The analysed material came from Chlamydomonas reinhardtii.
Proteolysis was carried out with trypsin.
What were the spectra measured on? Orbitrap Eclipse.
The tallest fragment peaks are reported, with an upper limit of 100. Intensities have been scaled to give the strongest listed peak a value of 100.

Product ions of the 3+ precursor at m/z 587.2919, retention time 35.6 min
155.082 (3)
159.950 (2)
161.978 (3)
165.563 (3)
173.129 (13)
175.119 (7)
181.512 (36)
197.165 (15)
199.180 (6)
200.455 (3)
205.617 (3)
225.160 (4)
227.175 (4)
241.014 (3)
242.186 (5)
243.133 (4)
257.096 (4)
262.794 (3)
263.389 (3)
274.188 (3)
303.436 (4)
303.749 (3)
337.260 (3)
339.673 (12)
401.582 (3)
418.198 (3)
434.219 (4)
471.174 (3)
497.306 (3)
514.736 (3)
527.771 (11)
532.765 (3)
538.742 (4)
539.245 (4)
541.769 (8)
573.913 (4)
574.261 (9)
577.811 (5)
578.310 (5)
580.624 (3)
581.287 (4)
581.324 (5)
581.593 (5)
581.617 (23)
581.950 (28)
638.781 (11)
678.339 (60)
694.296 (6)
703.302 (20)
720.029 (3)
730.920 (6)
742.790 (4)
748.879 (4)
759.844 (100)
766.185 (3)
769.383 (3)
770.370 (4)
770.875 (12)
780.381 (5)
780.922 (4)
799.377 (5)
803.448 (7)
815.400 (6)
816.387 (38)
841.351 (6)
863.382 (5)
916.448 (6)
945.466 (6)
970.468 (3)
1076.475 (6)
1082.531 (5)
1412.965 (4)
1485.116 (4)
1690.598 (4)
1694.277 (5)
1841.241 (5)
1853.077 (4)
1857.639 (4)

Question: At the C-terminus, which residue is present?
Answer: Arginine (R).

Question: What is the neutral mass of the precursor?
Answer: The calculation (m/z − 1.00728) × 3 returns 1758.854 Da.

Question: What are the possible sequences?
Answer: KILEEAC(cam)THPFC(cam)VR - firm, 99%

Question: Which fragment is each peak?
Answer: 175.119 y1 | 199.180 internal-IL-CO | 225.160 b2-NH3 | 227.175 internal-IL | 242.186 b2 | 243.133 internal-LE | 274.188 y2 | 337.260 b3-H2O | 339.673 y5++ | 434.219 y3 | 532.765 b9-H2O++ | 538.742 y8++ | 539.245 y8++ M+1 | 541.769 b9++ | 574.261 y9++ | 581.287 y4 | 581.617 precursor-NH3+++ | 581.950 precursor-NH3+++ M+1 | 638.781 y10++ | 678.339 y5 | 694.296 y11-H2O++ | 703.302 y11++ | 759.844 y12++ | 815.400 y6 | 816.387 y13++ | 916.448 y7 | 945.466 b8 | 1076.475 y8 | 1082.531 b9

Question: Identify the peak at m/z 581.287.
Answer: Ion: y4. m/z: 581.287. Corresponds to the last 4 residues (FCVR), charge 1+.

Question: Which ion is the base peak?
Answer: Identity of m/z 759.844: y12++ - the last 12 residues (LEEACTHPFCVR), charge 2+.